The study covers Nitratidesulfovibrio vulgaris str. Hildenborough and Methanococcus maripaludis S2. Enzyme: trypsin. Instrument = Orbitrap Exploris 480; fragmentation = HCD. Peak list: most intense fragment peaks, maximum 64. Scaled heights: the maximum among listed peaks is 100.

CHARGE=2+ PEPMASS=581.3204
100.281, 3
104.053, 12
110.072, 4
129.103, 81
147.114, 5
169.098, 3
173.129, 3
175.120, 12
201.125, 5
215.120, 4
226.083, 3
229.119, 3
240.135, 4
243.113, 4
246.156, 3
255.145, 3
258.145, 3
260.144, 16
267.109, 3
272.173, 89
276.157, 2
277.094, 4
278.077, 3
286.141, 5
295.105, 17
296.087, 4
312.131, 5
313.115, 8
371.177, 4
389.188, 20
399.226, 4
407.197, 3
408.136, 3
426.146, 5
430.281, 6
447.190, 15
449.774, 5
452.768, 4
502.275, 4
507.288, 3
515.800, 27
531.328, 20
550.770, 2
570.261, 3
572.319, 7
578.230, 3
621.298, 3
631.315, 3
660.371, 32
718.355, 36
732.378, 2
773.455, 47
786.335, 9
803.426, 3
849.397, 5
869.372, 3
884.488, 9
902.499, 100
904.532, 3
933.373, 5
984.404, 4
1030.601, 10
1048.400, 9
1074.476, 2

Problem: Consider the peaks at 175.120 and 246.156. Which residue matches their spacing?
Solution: The spacing of 71.036 matches alanine (A), whose residue mass is 71.037.

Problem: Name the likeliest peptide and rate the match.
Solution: MKELETAIAR - firm

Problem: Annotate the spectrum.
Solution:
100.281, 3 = ?
104.053, 12 = M immonium
110.072, 4 = ?
129.103, 81 = ?
147.114, 5 = ?
169.098, 3 = ?
173.129, 3 = ?
175.120, 12 = y1
201.125, 5 = ?
215.120, 4 = ?
226.083, 3 = ?
229.119, 3 = ?
240.135, 4 = int. KE-H2O
243.113, 4 = ?
246.156, 3 = y2
255.145, 3 = ?
258.145, 3 = int. KE
260.144, 16 = b2
267.109, 3 = ?
272.173, 89 = ?
276.157, 2 = ?
277.094, 4 = ?
278.077, 3 = ?
286.141, 5 = ?
295.105, 17 = ?
296.087, 4 = ?
312.131, 5 = ?
313.115, 8 = ?
371.177, 4 = b3-H2O
389.188, 20 = b3
399.226, 4 = ?
407.197, 3 = ?
408.136, 3 = ?
426.146, 5 = ?
430.281, 6 = y4
447.190, 15 = ?
449.774, 5 = ?
452.768, 4 = ?
502.275, 4 = b4
507.288, 3 = y9-NH3^2+
515.800, 27 = y9^2+
531.328, 20 = y5
550.770, 2 = ?
570.261, 3 = ?
572.319, 7 = p-H2O^2+
578.230, 3 = ?
621.298, 3 = ?
631.315, 3 = b5
660.371, 32 = y6
718.355, 36 = ?
732.378, 2 = ?
773.455, 47 = y7
786.335, 9 = ?
803.426, 3 = ?
849.397, 5 = ?
869.372, 3 = ?
884.488, 9 = y8-H2O
902.499, 100 = y8
904.532, 3 = ?
933.373, 5 = ?
984.404, 4 = ?
1030.601, 10 = y9
1048.400, 9 = ?
1074.476, 2 = ?

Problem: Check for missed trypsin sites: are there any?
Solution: Missed sites: 1, after K2.

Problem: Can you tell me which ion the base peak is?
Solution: That peak, m/z 902.499, is y8: the last 8 residues (ELETAIAR), charge 1+.

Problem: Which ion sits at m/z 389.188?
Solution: The peak at m/z 389.188 belongs to b3, i.e. the first 3 residues (MKE), charge 1+.

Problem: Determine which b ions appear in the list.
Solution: b2, b3, b4 and b5.